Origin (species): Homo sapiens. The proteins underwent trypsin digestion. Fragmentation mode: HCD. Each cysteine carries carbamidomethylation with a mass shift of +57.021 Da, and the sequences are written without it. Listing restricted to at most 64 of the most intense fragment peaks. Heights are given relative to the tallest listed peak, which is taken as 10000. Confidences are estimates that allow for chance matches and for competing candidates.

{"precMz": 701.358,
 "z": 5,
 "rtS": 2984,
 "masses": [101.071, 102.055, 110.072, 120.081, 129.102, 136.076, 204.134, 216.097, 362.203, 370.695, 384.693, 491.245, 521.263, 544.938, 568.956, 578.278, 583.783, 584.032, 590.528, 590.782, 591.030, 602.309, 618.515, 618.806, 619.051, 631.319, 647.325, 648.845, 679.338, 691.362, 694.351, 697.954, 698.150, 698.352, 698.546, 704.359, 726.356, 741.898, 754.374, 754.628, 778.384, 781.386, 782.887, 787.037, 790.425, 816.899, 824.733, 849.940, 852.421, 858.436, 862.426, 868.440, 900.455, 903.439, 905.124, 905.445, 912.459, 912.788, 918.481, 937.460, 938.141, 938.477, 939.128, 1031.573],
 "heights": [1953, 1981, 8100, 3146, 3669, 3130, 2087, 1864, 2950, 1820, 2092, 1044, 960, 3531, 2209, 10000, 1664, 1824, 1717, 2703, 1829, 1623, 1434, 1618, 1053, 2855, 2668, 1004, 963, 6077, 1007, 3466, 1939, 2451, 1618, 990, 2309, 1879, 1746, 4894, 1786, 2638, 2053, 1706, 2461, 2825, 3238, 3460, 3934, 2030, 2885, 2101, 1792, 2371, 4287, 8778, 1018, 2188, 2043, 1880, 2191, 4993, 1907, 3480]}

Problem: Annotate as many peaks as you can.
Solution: 204.13 (y2) | 362.20 (y4) | 491.25 (y5) | 578.28 (y6) | 691.36 (y7) | 790.43 (y8) | 918.48 (y9) | 1031.57 (y10) | 741.90 (y14²⁺) | 849.94 (y16²⁺) | 900.46 (y17²⁺) | 912.46 (y25³⁺) | 631.32 (b5) | 384.69 (b6²⁺) | 781.39 (b12²⁺) | 521.26 (b12³⁺) | 816.90 (b13²⁺) | 544.94 (b13³⁺) | 852.42 (b14²⁺) | 602.31 (b15³⁺) | 787.04 (b20³⁺) | 824.73 (b21³⁺) | 862.43 (b22³⁺) | 905.12 (b23³⁺) | 938.14 (b24³⁺) | 129.10 (y1-H2O) | 937.46 (b16-H2O²⁺) | 697.95 (parent-NH3⁵⁺) | 216.10 (internal SAG) | 101.07 (Q immonium) | 102.06 (E immonium) | 110.07 (H immonium) | 120.08 (F immonium) | 136.08 (Y immonium) | 698.15 (parent-NH3⁵⁺ M+1) | 698.35 (parent-NH3⁵⁺ M+2) | 912.79 (y25³⁺ M+1) | 938.48 (b24³⁺ M+1)

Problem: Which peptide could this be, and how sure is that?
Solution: DYRPVHYFRPMVAATSENSHLLQVLSESAGK
Estimated confidence: 99%

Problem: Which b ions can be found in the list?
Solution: b5, b6, b12, b13, b14, b15, b20, b21, b22, b23 and b24.

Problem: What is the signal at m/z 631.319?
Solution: The identity of the m/z 631.319 peak is b5: the first 5 residues (DYRPV), charge 1+.